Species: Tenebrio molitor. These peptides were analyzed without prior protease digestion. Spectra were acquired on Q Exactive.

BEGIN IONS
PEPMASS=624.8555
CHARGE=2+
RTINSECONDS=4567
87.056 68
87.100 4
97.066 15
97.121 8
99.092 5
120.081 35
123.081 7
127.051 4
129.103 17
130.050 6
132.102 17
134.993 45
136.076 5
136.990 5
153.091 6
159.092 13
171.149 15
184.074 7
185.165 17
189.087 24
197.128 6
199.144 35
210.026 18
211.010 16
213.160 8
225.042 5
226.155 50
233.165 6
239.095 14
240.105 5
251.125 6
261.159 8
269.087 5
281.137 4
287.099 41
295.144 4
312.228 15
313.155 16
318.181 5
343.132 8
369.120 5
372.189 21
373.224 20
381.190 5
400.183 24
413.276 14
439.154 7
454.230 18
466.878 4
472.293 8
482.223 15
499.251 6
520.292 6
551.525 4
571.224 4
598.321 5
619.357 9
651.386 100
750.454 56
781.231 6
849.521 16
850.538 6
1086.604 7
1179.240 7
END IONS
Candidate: GDNLVVPKFFL
Conf.: 99%
Mods: none; Formula: C61H93N13O15; Bonds covered: 5 of 10; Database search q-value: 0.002; Species: Tenebrio molitor
Assigned peaks: 132.10 -> y1; 651.39 -> y5; 750.45 -> y6; 849.52 -> y7; 287.10 -> b3; 400.18 -> b4; 499.25 -> b5; 598.32 -> b6; 261.16 -> y2-H2O; 269.09 -> b3-H2O; 482.22 -> b5-NH3; 372.19 -> a4; 312.23 -> int(LVV); 373.22 -> int(PKF); 472.29 -> int(VPKF); 520.29 -> int(PKFF); 87.06 -> imm(N); 120.08 -> imm(F)